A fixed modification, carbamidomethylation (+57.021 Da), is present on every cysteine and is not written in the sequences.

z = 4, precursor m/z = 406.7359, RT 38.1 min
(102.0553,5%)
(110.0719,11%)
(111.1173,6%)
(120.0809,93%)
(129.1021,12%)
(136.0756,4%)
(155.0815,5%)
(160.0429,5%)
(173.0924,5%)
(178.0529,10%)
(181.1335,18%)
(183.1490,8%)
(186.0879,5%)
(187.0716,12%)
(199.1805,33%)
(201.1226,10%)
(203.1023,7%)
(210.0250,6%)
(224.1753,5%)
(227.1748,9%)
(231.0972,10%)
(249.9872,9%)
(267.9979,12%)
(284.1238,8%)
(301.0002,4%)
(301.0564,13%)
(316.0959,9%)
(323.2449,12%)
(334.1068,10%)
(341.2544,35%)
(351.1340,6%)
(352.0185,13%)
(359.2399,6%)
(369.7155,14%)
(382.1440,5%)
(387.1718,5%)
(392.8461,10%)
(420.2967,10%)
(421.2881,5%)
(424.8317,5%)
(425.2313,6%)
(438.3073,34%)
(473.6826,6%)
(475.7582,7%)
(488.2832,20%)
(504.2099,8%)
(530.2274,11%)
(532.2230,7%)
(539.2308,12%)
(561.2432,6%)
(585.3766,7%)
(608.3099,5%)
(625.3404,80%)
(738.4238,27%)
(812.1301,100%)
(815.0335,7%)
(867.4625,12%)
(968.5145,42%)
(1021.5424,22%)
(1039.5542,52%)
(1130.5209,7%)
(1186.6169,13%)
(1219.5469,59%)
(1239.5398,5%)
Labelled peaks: 359.24 = y3 +RLA, 488.28 = y4 +E, 625.34 = y5 +H, 738.42 = y6 +L, 369.72 = y6(2+), 867.46 = y7 +E, 968.51 = y8 +T, 1039.55 = y9 +A, 1186.62 = y10 +F, 341.25 = b3 +KLV, 438.31 = b4 +P, 585.38 = b5 +F, 608.31 = y5-NH3, 425.23 = y7-H2O(2+), 475.76 = y8-H2O(2+), 1021.54 = y9-H2O, 224.18 = b2-H2O, 323.24 = b3-H2O, 420.30 = b4-H2O, 155.08 = AT-H2O internal, 173.09 = AT internal, 203.10 = TE-CO internal, 231.10 = TE internal, 102.06 = immonium E, 110.07 = immonium H, 120.08 = immonium F
Proposed peptide: KLVPFATELHERLA (confidence 0.99)
PTMs: none
Chemical formula: C75H122N20O20
Calculated mass: 1622.9144 Da
Bonds covered: 9 of 13
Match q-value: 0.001
Protein match: Apolipoprotein A-IV (APOA4, P06727)
Protein positions: 79-92
Species: Homo sapiens
Precursor neutral mass: 1622.914 Da
Stretches of unproven order: K1-V3, R12-A14

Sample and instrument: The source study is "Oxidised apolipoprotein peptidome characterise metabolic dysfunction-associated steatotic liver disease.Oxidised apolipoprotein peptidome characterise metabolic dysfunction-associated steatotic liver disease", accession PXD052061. Sample: Homo sapiens. Experimental condition: material: serum. Data were acquired on peptides that had not been treated with a protease. Measured on Q Exactive.